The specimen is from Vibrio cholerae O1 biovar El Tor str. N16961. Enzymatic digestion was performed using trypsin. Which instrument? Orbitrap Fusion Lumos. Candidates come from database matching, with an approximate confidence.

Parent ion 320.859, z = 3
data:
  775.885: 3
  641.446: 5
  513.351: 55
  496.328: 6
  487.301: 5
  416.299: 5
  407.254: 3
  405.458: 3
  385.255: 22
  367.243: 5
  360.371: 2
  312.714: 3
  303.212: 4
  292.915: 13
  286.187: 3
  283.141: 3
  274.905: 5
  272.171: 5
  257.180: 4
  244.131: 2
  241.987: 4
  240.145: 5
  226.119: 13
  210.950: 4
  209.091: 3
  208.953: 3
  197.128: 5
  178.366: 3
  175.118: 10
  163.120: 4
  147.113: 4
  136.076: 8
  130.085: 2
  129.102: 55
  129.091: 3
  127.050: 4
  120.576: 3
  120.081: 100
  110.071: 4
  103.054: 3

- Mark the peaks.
  * 147.113 = y1 +K
* 303.212 = y2 +R
* 416.299 = y3 +L
* 513.351 = y4 +P
* 257.180 = y4^2
* 641.446 = y5 +K
* 407.254 = y7^2 +GD
* 129.102 = y1-H2O
* 130.085 = y1-NH3
* 286.187 = y2-NH3
* 496.328 = y4-NH3
* 312.714 = y5-NH3^2
* 244.131 = int(DK)
* 367.243 = int(PLR)
* 120.081 = Imm-F

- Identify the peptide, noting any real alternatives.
  FGDKPLRK
P(correct): 99%
Runners-up: none

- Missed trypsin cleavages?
  1, after R7.

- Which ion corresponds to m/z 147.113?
  That's y1 at m/z 147.113, in other words the last residue (K), charge 1+.